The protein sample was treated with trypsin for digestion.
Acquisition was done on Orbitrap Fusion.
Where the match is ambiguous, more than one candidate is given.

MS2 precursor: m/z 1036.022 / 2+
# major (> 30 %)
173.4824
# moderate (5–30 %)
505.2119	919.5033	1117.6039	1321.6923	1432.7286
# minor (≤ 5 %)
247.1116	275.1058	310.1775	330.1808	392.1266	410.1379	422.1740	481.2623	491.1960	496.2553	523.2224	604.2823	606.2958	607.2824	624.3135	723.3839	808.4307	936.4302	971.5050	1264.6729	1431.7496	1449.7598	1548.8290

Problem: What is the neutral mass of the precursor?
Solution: The calculation (m/z − 1.00728) × 2 returns 2070.029 Da.

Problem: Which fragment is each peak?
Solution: 310.1775 -> y2 +YK, 496.2553 -> y3 +W, 624.3135 -> y4 +Q, 723.3839 -> y5 +V, 919.5033 -> y7 +PV, 1117.6039 -> y9 +PT, 1264.6729 -> y10 +F, 1321.6923 -> y11 +G, 1449.7598 -> y12 +Q, 1548.8290 -> y13 +V, 275.1058 -> b2 +LC[+58.0055], 422.1740 -> b3 +F, 523.2224 -> b4 +T, 607.2824 -> y4-NH3, 1431.7496 -> y12-H2O, 1432.7286 -> y12-NH3, 505.2119 -> b4-H2O, 604.2823 -> b5-H2O, 936.4302 -> b8-H2O, 247.1116 -> a2, 392.1266 -> int C[+58.0055]FT-H2O, 410.1379 -> int C[+58.0055]FT

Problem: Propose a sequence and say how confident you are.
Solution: LC[+58.0055]FTVQGFPTPVVQWYK, 99%